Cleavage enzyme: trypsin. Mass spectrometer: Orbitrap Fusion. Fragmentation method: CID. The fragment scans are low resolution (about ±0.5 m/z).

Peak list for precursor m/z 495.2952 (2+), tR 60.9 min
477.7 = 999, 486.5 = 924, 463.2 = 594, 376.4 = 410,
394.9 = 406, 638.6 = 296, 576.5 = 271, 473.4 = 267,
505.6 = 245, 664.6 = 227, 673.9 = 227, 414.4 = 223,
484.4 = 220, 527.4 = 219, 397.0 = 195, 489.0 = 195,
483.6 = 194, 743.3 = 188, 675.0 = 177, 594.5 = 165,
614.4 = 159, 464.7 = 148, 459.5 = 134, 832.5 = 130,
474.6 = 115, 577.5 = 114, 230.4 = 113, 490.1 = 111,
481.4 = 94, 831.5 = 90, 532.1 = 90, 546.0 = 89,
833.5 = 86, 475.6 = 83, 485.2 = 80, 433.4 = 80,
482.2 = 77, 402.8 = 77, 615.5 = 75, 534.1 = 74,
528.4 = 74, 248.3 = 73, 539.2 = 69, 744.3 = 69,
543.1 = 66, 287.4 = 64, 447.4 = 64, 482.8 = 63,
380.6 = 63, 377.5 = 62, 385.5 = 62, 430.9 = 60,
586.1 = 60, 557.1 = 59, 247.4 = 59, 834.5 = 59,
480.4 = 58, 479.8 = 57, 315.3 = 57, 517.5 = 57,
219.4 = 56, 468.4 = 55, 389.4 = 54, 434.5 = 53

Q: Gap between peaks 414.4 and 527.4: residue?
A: The gap comes to 113.0. The residue that fits is leucine or isoleucine (L/I), residue mass 113.1.

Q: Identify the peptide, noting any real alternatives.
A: ANEVISK[TMT6plex] (very high, 99%)

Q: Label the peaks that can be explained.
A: 315.3 is b3 | 376.4 is y1 | 377.5 is y1 M+1 | 414.4 is b4 | 463.2 is y2 | 486.5 is parent-H2O(2+) | 527.4 is b5 | 528.4 is b5 M+1 | 576.5 is y3 | 577.5 is y3 M+1 | 614.4 is b6 | 615.5 is b6 M+1